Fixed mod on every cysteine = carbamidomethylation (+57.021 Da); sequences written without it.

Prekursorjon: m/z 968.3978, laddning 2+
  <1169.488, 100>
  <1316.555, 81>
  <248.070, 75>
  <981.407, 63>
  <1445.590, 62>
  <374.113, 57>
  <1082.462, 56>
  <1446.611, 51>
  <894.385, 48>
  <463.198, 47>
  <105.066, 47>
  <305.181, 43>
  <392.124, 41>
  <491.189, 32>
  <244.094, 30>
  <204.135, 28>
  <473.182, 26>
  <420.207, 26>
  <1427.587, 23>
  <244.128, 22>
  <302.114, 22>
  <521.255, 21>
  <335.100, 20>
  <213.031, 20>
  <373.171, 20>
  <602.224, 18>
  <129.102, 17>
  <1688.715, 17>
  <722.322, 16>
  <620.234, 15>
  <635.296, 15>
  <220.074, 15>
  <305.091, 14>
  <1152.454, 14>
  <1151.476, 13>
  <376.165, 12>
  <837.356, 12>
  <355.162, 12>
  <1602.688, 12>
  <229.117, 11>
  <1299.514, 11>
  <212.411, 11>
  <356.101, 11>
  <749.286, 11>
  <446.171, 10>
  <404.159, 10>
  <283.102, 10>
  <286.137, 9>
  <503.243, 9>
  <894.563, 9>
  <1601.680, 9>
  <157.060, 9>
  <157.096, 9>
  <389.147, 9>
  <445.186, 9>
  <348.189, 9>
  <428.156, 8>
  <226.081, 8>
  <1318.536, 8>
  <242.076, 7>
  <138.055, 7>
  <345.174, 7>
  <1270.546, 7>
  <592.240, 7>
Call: SCSGVEFSTSGS(+27.99)SNTDTGK [favoured]; SCSGVEFSTSGSS(+27.99)NTDTGK [outside chance]
The peaks do not settle the modification site.
Organism: Mus musculus
Interpreted peaks, taking the likeliest candidate: 204.14: y(2), 305.18: y(3), 420.21: y(4), 521.26: y(5), 635.30: y(6), 722.32: y(7), 837.36: y(8), 894.39: y(9), 981.41: y(10), 1082.46: y(11), 1169.49: y(12), 1316.56: y(13), 1445.59: y(14), 1601.68: y(16), 1688.72: y(17), 248.07: b(2), 335.10: b(3), 392.12: b(4), 491.19: b(5), 620.23: b(6), 129.10: y(1)-18, 503.24: y(5)-18, 1151.48: y(12)-18, 1152.45: y(12)-17, 1299.51: y(13)-17, 1427.59: y(14)-18, 374.11: b(4)-18, 473.18: b(5)-18, 602.22: b(6)-18, 749.29: b(7)-18, 220.07: a(2), 463.20: a(5), 592.24: a(6), 157.10: int(GV), 229.12: int(VE), 244.13: int(SGV), 286.14: int(GVE), 305.09: int(CSG), 373.17: int(SGVE), 404.16: int(CSGV), 1602.69: y(16) isotope

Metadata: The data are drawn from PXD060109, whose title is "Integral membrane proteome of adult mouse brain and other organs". Sample organism: Mus musculus. Recorded for this sample: genotype: wild type; material: heart; extract: integral membrane fraction (carbonate-extracted); time: adult. Enzyme used for proteolysis: trypsin.